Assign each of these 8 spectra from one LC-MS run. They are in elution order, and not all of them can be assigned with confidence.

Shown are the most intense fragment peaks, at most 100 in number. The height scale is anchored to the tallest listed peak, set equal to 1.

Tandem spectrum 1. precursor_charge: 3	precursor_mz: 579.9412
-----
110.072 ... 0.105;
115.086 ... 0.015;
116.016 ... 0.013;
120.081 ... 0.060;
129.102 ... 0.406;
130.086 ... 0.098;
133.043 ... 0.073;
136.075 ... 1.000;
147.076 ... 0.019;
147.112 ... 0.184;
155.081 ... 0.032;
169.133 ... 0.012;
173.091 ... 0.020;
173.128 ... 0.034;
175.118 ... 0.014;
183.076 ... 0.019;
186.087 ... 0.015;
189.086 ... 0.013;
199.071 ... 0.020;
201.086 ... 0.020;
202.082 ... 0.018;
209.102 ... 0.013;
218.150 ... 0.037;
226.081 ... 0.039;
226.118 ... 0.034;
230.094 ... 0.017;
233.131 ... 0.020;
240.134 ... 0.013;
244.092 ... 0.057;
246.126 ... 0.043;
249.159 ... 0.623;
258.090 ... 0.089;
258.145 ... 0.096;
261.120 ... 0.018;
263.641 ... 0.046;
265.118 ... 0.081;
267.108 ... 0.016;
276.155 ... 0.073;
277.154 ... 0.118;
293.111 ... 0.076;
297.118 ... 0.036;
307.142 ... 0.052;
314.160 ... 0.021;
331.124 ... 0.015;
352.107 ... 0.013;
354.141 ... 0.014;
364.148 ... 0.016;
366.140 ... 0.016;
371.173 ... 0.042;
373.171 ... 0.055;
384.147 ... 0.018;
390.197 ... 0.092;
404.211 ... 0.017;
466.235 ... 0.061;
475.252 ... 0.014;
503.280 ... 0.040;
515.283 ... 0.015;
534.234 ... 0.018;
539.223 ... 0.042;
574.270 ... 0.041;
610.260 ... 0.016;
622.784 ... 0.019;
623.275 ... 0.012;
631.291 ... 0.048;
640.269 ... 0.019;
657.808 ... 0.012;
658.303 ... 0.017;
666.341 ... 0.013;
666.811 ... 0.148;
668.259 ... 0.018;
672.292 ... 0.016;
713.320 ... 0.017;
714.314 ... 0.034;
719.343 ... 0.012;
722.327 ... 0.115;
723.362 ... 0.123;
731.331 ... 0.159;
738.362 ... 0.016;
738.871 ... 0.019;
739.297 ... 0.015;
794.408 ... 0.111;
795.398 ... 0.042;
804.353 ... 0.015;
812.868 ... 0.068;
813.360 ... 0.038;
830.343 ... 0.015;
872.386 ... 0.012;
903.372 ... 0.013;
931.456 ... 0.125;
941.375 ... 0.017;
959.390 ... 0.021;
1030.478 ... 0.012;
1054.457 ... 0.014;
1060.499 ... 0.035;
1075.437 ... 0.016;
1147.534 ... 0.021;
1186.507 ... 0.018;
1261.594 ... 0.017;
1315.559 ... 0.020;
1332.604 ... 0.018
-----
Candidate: LYEANSEHAGYLNEK - secure, 99%
Calculated monoisotopic mass: 1736.8006 Da
Precursor mass error: +0.7 ppm
Protein: SPARC-like protein 1 (SPARCL1, Q14515)
Position in protein: 538-552
Species: Homo sapiens
What each peak is:
- 110.07: immonium H
- 129.10: y1-H2O
- 130.09: y1-NH3
- 136.08: immonium Y
- 147.11: y1
- 173.09: internal EA-CO
- 183.08: internal EA-H2O
- 186.09: internal AN
- 201.09: internal EA
- 202.08: internal NS
- 209.10: internal HA
- 226.08: internal NE-H2O
- 244.09: internal NE
- 249.16: a2
- 258.15: y2-H2O
- 265.12: internal YE-CO
- 267.11: internal EH
- 276.16: y2
- 277.15: b2
- 293.11: internal YE
- 331.12: internal NSE
- 354.14: internal SEH
- 364.15: internal YEA
- 373.17: y3-NH3
- 390.20: y3
- 466.24: y8²⁺
- 503.28: y4
- 574.27: y10²⁺
- 622.78: y11-NH3²⁺
- 631.29: y11²⁺
- 657.81: y12-H2O²⁺
- 658.30: y12-NH3²⁺
- 666.34: y5
- 666.81: y12²⁺
- 722.33: y13-H2O²⁺
- 723.36: y6
- 731.33: y13²⁺
- 794.41: y7
- 804.35: y14-NH3²⁺
- 812.87: y14²⁺
- 931.46: y8
- 1054.46: b10-H2O
- 1060.50: y9
- 1147.53: y10
- 1261.59: y11
- 1332.60: y12

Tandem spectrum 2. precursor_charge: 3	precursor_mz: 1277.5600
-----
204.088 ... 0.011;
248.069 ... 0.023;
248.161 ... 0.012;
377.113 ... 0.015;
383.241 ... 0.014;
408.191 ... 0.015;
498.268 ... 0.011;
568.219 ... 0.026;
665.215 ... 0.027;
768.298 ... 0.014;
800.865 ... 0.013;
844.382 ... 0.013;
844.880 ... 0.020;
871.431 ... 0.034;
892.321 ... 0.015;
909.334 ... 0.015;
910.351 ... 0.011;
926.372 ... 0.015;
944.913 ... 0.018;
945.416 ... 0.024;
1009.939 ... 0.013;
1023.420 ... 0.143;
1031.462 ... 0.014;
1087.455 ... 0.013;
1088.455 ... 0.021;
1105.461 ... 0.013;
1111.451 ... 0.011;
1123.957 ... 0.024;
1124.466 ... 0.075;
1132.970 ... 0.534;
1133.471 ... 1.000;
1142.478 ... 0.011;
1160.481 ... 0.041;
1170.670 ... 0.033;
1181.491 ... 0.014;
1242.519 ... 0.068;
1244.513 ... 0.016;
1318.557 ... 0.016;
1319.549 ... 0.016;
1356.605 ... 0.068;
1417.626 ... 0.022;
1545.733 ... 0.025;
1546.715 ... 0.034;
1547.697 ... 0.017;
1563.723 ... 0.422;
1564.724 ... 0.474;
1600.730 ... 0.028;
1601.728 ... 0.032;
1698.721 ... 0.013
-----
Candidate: PDC[Carbamidomethyl]YDTRTSALSAKSC[Carbamidomethyl]ESNSPFPVHPGTAEC[Carbamidomethyl]C[Carbamidomethyl]TK - probable, 90%
Calculated monoisotopic mass: 3829.6440 Da
Precursor mass error: +3.7 ppm
Protein: Vitamin D-binding protein (GC, P02774)
Position in protein: 81-114
Species: Homo sapiens
What each peak is:
- 248.16: y2
- 377.11: internal SC[Carbamidomethyl]E
- 408.19: y3
- 568.22: y4
- 768.30: y6
- 800.87: y14²⁺
- 844.38: y15²⁺
- 844.88: y15²⁺ iso1
- 909.33: y8-NH3
- 926.37: y8
- 944.91: y17²⁺
- 945.42: y17²⁺ iso1
- 1023.42: y9
- 1123.96: y20-H2O²⁺
- 1124.47: y20-NH3²⁺
- 1132.97: y20²⁺
- 1133.47: y20²⁺ iso1
- 1142.48: y10-H2O
- 1160.48: y10
- 1242.52: y11-NH3
- 1356.61: y12
- 1600.73: y14
- 1601.73: y14 iso1

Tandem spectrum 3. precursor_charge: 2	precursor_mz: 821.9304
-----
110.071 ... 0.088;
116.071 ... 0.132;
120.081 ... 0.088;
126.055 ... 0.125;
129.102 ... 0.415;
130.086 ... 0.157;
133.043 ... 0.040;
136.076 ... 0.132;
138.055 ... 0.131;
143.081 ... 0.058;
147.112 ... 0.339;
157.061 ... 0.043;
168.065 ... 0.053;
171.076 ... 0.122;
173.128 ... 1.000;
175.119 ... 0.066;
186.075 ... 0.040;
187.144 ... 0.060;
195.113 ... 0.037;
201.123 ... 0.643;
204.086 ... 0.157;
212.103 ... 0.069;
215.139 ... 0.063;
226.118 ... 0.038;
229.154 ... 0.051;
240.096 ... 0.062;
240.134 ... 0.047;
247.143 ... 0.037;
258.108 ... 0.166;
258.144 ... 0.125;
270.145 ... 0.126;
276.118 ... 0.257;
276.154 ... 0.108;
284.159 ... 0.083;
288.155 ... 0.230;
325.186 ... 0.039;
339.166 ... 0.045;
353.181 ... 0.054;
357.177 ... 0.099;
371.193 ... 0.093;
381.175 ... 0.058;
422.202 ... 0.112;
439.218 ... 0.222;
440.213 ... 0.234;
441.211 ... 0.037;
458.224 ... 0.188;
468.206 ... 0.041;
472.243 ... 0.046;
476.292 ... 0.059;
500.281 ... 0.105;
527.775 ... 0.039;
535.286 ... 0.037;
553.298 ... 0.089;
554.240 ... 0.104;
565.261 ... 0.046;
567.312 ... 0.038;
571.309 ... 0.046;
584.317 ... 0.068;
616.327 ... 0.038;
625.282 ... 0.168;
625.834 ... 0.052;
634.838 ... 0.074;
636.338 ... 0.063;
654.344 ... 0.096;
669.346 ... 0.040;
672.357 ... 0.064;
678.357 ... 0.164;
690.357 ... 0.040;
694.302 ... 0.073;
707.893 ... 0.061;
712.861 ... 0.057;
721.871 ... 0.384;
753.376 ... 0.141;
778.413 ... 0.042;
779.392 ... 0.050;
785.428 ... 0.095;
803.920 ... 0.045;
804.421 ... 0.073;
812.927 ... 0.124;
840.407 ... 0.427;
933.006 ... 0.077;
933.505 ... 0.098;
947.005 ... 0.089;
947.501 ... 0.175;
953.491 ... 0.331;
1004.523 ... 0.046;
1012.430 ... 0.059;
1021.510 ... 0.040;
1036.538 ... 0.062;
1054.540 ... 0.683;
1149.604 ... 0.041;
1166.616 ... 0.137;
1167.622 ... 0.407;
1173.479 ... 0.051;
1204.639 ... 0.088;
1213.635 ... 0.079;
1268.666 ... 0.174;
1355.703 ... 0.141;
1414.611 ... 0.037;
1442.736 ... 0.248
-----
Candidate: SLSSTLTLSKADYEK - secure, 99%
Calculated monoisotopic mass: 1641.8461 Da
Precursor mass error: +0.1 ppm
What each peak is:
- 129.10: y1-H2O
- 130.09: y1-NH3
- 136.08: immonium Y
- 147.11: y1
- 173.13: a2
- 187.14: internal TL-CO
- 201.12: b2
- 215.14: internal TL
- 258.11: internal SST-H2O
- 258.14: y2-H2O
- 270.15: b3-H2O
- 276.12: internal SST
- 276.15: y2
- 288.16: b3
- 357.18: b4-H2O
- 439.22: y3
- 458.22: b5-H2O
- 527.78: y9²⁺
- 554.24: y4
- 571.31: b6-H2O
- 584.32: y10²⁺
- 625.28: y5
- 625.83: y11-H2O²⁺
- 634.84: y11²⁺
- 669.35: y12-H2O²⁺
- 672.36: b7-H2O
- 678.36: y12²⁺
- 712.86: y13-H2O²⁺
- 721.87: y13²⁺
- 753.38: y6
- 778.41: y14²⁺
- 812.93: prec-H2O²⁺
- 840.41: y7
- 953.49: y8
- 1036.54: y9-H2O
- 1054.54: y9
- 1149.60: y10-H2O
- 1167.62: y10
- 1204.64: b12
- 1268.67: y11
- 1355.70: y12
- 1442.74: y13

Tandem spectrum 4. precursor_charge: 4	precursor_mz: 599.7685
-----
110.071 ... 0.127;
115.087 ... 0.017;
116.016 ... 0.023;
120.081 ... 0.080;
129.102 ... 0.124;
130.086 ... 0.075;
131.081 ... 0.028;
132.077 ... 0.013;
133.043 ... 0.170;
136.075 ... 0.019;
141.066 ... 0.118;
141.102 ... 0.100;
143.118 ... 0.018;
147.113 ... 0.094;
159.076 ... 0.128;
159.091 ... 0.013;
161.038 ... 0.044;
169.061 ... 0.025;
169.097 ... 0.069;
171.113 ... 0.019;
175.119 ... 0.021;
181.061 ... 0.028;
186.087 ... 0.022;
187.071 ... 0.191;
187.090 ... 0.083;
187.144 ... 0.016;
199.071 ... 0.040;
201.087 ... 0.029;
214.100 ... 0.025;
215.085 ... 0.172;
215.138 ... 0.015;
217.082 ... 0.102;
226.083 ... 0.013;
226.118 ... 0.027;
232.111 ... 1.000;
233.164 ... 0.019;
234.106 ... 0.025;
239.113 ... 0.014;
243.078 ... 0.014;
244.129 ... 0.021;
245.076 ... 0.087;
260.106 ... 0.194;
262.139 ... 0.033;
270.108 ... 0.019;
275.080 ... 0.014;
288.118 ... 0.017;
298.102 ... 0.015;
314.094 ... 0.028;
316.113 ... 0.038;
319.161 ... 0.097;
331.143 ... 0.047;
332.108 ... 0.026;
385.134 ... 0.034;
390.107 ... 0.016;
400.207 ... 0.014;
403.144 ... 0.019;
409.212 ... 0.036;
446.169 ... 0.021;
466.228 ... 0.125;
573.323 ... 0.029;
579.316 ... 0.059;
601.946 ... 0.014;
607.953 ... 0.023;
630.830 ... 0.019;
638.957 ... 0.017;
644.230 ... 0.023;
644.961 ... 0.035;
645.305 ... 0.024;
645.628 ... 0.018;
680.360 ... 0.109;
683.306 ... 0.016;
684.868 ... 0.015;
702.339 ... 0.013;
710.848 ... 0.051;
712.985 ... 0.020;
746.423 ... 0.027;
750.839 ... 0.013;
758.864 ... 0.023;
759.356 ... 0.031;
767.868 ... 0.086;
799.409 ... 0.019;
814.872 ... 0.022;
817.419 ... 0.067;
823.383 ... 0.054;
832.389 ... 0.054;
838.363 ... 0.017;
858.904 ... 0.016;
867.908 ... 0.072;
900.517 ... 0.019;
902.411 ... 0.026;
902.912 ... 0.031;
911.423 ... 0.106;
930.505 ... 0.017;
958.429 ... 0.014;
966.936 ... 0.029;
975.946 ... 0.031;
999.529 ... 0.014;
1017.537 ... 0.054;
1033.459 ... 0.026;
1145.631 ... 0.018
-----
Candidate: C[Carbamidomethyl]VADESAENC[Carbamidomethyl]DKSLHTLFGDK - secure, 99%
Calculated monoisotopic mass: 2395.0420 Da
Precursor mass error: +1.2 ppm
Protein: Albumin (ALB, P02768)
Position in protein: 77-97
Species: Homo sapiens
What each peak is:
- 110.07: immonium H
- 120.08: immonium F
- 129.10: y1-H2O
- 130.09: y1-NH3
- 131.08: internal SA-CO
- 133.04: a1
- 141.07: internal SA-H2O
- 143.12: internal VA-CO
- 147.11: y1
- 159.08: internal SA
- 171.11: internal VA
- 187.07: internal AD
- 187.14: internal TL-CO
- 199.07: internal ES-H2O
- 201.09: internal AE
- 215.14: internal TL
- 217.08: internal ES
- 232.11: a2
- 239.11: internal HT
- 244.13: y2-H2O
- 245.08: internal DE
- 260.11: b2
- 262.14: y2
- 270.11: internal ESA-H2O
- 275.08: internal NC[Carbamidomethyl]
- 288.12: internal ESA
- 298.10: internal ADE-H2O
- 316.11: internal ADE
- 319.16: y3
- 331.14: b3
- 332.11: internal DES
- 390.11: internal NC[Carbamidomethyl]D
- 400.21: y7-H2O²⁺
- 403.14: internal ADES
- 409.21: y7²⁺
- 446.17: b4
- 466.23: y4
- 573.32: y10²⁺
- 579.32: y5
- 607.95: y16³⁺
- 630.83: y11²⁺
- 644.23: b6-H2O
- 680.36: y6
- 702.34: y12-NH3²⁺
- 710.85: y12²⁺
- 712.99: y19³⁺
- 758.86: y13-H2O²⁺
- 759.36: y13-NH3²⁺
- 767.87: y13²⁺
- 799.41: y7-H2O
- 817.42: y7
- 823.38: y14-H2O²⁺
- 832.39: y14²⁺
- 858.90: y15-H2O²⁺
- 867.91: y15²⁺
- 902.41: y16-H2O²⁺
- 902.91: y16-NH3²⁺
- 911.42: y16²⁺
- 930.51: y8
- 966.94: y17-H2O²⁺
- 975.95: y17²⁺
- 999.53: y9-H2O
- 1017.54: y9
- 1033.46: y18²⁺
- 1145.63: y10

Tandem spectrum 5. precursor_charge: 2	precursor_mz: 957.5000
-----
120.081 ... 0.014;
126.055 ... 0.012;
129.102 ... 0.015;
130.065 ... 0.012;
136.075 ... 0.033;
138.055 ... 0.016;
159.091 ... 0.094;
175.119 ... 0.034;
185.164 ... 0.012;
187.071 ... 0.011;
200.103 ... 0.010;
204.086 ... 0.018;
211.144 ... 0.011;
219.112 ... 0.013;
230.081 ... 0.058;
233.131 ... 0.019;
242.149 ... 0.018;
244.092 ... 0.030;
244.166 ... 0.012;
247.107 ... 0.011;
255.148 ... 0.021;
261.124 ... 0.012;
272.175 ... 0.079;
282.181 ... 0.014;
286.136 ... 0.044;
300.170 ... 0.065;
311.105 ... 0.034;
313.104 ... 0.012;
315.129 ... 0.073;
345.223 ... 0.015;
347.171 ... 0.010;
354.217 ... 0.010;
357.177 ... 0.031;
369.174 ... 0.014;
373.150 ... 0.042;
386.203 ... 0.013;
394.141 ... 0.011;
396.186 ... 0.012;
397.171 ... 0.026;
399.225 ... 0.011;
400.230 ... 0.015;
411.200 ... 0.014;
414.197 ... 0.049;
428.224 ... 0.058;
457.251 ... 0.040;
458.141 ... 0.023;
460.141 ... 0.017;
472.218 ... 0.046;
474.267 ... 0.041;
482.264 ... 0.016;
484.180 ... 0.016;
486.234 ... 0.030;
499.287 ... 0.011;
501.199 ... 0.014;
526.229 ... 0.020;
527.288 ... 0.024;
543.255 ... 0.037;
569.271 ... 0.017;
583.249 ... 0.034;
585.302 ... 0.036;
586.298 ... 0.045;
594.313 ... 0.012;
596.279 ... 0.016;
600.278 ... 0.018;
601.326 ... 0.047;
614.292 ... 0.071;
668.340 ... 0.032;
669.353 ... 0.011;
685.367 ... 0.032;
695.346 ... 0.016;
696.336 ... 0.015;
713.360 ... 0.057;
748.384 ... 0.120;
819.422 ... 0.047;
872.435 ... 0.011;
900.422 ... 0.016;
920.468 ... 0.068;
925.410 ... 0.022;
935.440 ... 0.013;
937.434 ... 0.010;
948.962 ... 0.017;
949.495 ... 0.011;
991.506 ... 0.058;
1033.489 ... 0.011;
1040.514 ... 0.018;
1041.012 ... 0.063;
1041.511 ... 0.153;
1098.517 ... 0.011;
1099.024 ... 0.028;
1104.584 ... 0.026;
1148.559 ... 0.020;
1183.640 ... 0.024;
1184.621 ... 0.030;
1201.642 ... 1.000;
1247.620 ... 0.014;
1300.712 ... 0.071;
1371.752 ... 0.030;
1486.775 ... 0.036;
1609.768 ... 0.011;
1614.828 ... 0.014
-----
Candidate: WLQDAVPLATAPGHGPQR - secure, 99%
Calculated monoisotopic mass: 1912.9908 Da
Precursor mass error: -2.8 ppm
Protein: Tyrosine-protein kinase receptor UFO (AXL, P30530)
Position in protein: 173-190
Species: Homo sapiens
What each peak is:
- 159.09: immonium W
- 175.12: y1
- 187.07: internal DA
- 211.14: internal PL
- 242.15: internal LQ
- 244.09: internal QD
- 272.18: a2
- 282.18: internal PLA
- 300.17: b2
- 315.13: internal QDA
- 357.18: internal LQD
- 400.23: y3
- 411.20: b3-NH3
- 414.20: internal QDAV
- 428.22: b3
- 457.25: y4
- 526.23: b4-NH3
- 543.26: b4
- 586.30: a5
- 594.31: y5
- 596.28: b5-H2O
- 601.33: y12²⁺
- 614.29: b5
- 685.37: a6
- 695.35: b6-H2O
- 696.34: b6-NH3
- 713.36: b6
- 748.38: y7
- 819.42: y8
- 920.47: y9
- 991.51: y10
- 1104.58: y11
- 1183.64: y12-H2O
- 1184.62: y12-NH3
- 1201.64: y12
- 1300.71: y13
- 1371.75: y14
- 1486.78: y15
- 1614.83: y16

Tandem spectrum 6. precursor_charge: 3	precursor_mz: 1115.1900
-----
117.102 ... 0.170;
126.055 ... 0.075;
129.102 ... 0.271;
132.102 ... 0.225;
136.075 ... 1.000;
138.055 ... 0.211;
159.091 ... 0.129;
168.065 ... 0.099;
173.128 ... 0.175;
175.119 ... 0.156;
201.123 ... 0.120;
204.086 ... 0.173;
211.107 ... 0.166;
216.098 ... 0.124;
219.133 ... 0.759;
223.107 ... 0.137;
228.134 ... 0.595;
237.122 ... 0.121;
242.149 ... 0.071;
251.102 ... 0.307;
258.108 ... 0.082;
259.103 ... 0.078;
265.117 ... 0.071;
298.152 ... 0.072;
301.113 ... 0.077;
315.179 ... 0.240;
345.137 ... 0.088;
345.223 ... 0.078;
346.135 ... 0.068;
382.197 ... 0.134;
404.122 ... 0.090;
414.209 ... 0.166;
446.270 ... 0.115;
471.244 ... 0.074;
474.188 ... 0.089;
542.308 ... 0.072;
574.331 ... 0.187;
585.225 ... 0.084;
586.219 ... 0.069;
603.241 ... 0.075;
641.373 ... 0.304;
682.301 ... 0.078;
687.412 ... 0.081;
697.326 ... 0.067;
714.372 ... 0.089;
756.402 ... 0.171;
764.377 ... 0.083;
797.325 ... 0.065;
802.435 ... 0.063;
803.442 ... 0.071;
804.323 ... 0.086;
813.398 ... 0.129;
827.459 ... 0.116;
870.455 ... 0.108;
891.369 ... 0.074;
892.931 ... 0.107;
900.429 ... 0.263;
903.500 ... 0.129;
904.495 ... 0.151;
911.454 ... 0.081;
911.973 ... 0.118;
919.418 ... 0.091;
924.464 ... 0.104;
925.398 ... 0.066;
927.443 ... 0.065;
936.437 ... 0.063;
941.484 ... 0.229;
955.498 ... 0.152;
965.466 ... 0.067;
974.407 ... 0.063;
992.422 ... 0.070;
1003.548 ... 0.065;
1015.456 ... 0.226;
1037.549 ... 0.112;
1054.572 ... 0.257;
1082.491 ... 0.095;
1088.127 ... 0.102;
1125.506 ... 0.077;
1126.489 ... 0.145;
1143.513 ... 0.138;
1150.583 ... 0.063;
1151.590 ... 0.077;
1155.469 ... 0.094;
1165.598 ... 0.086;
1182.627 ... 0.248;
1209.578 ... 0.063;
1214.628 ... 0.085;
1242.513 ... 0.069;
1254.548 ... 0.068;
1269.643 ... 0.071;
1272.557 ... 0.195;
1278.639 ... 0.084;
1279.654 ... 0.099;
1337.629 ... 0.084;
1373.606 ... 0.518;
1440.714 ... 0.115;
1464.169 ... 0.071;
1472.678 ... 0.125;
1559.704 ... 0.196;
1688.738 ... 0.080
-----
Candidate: VQWKVDNALQSGNSQESVTEQDSKDSTYSL - secure, 99%
Calculated monoisotopic mass: 3342.5488 Da
Precursor mass error: -0.2 ppm
What each peak is:
- 132.10: y1
- 136.08: immonium Y
- 159.09: immonium W
- 201.12: y2-H2O
- 211.11: b2-NH3
- 216.10: internal QS
- 219.13: y2
- 223.11: internal YS-CO
- 228.13: b2
- 237.12: internal TY-CO
- 242.15: internal LQ
- 251.10: internal YS
- 258.11: internal QE
- 259.10: internal SGN
- 265.12: internal TY
- 301.11: internal DNA
- 315.18: internal WK
- 345.14: internal SQE
- 346.14: internal SGNS
- 382.20: y3
- 414.21: b3
- 471.24: b8²⁺
- 542.31: b4
- 641.37: b5
- 756.40: b6
- 764.38: b14²⁺
- 813.40: y7
- 870.46: b7
- 892.93: b16²⁺
- 900.43: y8
- 924.46: b8-NH3
- 927.44: b17-H2O²⁺
- 936.44: b17²⁺
- 941.48: b8
- 1015.46: y9
- 1037.55: b9-NH3
- 1054.57: b9
- 1125.51: y10-H2O
- 1126.49: y10-NH3
- 1143.51: y10
- 1165.60: b10-NH3
- 1182.63: b10
- 1254.55: y11-H2O
- 1269.64: b11
- 1272.56: y11
- 1373.61: y12
- 1440.71: b13
- 1472.68: y13
- 1559.70: y14
- 1688.74: y15

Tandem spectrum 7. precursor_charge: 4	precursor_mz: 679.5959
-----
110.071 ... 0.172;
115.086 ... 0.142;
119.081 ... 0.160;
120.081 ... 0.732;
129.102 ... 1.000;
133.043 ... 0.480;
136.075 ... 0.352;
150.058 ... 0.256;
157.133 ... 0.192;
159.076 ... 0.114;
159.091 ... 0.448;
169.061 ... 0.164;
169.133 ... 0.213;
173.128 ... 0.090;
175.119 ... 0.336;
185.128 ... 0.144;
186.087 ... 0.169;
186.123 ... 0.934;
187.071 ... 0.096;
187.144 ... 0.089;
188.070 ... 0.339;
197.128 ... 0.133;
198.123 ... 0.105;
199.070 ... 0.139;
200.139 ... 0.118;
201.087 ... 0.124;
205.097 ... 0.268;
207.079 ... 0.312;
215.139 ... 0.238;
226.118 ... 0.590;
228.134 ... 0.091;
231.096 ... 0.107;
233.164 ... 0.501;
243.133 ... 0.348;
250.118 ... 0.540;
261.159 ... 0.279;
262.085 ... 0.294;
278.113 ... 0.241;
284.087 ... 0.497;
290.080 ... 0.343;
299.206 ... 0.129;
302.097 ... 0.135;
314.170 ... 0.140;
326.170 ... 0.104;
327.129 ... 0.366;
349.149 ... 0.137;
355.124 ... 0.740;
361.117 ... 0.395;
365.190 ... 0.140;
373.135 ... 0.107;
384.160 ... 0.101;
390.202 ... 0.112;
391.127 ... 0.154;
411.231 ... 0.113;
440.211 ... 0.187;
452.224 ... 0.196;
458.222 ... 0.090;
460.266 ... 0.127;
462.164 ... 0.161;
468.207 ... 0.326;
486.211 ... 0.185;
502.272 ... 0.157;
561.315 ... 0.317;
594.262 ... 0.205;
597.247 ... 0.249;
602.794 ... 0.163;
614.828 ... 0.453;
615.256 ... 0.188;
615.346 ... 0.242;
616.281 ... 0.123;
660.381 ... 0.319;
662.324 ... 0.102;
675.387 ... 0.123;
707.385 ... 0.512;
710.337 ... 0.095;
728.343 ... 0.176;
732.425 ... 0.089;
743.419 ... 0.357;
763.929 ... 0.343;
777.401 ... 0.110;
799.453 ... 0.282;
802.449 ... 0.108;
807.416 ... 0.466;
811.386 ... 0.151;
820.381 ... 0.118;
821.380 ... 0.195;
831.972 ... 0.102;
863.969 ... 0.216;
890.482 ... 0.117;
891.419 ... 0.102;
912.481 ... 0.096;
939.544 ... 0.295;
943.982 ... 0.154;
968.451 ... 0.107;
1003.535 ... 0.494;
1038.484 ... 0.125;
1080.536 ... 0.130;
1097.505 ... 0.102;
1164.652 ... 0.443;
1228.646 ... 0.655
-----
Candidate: EGDALELTC[Carbamidomethyl]EAIGKPQPVM[Oxidation]VTWVR - secure, 99%
Calculated monoisotopic mass: 2714.3408 Da
Precursor mass error: +5.0 ppm
Protein: Cell adhesion molecule 1 (CADM1, Q9BY67)
Position in protein: 259-282
Species: Homo sapiens
What each peak is:
- 133.04: immonium C(cam)
- 159.08: a2
- 159.09: immonium W
- 169.06: b2-H2O
- 175.12: y1
- 187.07: b2
- 284.09: b3-H2O
- 299.21: internal IGK
- 302.10: b3
- 314.17: internal ALE
- 355.12: b4-H2O
- 361.12: internal C[Carbamidomethyl]EA
- 373.14: b4
- 391.13: internal TC[Carbamidomethyl]E
- 411.23: internal GKPQ
- 460.27: y3
- 462.16: internal TC[Carbamidomethyl]EA
- 468.21: b5-H2O
- 502.27: y8²⁺
- 561.32: y4
- 597.25: b6-H2O
- 614.83: y10²⁺
- 615.26: b6
- 660.38: y5
- 675.39: y12-CH4SO²⁺
- 707.39: y12²⁺
- 710.34: b7-H2O
- 728.34: b7
- 743.42: y6-CH4SO
- 763.93: y13²⁺
- 799.45: y14²⁺
- 807.42: y6
- 811.39: b8-H2O
- 831.97: y15-CH4SO²⁺
- 863.97: y15²⁺
- 939.54: y8-CH4SO
- 943.98: y16²⁺
- 1003.54: y8
- 1164.65: y10-CH4SO
- 1228.65: y10

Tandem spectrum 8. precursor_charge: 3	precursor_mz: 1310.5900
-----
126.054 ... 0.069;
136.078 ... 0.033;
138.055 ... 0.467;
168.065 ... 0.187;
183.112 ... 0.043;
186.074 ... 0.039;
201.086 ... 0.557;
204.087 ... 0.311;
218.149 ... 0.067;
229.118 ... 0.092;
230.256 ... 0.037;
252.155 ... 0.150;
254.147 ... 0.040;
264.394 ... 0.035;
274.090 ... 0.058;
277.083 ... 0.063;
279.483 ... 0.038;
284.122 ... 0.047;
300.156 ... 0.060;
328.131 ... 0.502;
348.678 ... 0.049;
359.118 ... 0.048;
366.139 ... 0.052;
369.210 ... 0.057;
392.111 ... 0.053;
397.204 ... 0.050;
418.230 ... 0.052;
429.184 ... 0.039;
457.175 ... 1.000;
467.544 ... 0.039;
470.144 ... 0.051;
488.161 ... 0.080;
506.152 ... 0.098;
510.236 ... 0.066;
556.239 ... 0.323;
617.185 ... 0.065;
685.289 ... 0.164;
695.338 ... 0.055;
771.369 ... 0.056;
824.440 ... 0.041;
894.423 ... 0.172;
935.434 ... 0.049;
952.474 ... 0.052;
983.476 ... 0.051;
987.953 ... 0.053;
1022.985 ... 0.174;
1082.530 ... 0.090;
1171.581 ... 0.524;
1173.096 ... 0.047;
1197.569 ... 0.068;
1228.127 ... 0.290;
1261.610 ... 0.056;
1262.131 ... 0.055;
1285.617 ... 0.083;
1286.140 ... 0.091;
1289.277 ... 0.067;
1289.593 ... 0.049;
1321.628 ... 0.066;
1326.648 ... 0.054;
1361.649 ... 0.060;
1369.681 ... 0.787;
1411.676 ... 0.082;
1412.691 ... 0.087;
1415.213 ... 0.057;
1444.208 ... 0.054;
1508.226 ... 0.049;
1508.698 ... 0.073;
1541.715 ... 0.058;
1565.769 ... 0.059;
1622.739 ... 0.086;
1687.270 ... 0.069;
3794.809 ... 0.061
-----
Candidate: C[Carbamidomethyl]IAEVEN[Deamidated]DEMPADLPSLAADFVESKDVC[Carbamidomethyl]KNYAEAK - favoured, 65%; C[Carbamidomethyl]IAEVENDEMPADLPSLAADFVESKDVC[Carbamidomethyl]KNYAEAK picked at isotope +1 - outside chance, 20%
Protein: Albumin (ALB, P02768)
Position in protein: 313-347
Species: Homo sapiens
What each peak is (first sequence):
- 136.08: immonium Y
- 218.15: y2
- 284.12: internal PAD
- 300.16: internal AEV
- 418.23: y4
- 429.18: internal EMPA
- 695.34: y6
- 771.37: y13²⁺
- 894.42: y15²⁺
- 983.48: y8
- 1022.99: y18²⁺
- 1082.53: y9
- 1171.58: y21²⁺
- 1197.57: y10
- 1228.13: y22²⁺
- 1285.62: y23²⁺
- 1369.68: y25²⁺
- 1412.69: y12
- 1541.72: y13

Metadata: Taxonomy: Homo sapiens. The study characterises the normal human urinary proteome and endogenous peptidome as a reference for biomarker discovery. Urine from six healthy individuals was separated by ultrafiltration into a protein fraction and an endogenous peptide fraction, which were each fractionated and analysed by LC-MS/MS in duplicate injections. Fragmentation type: HCD.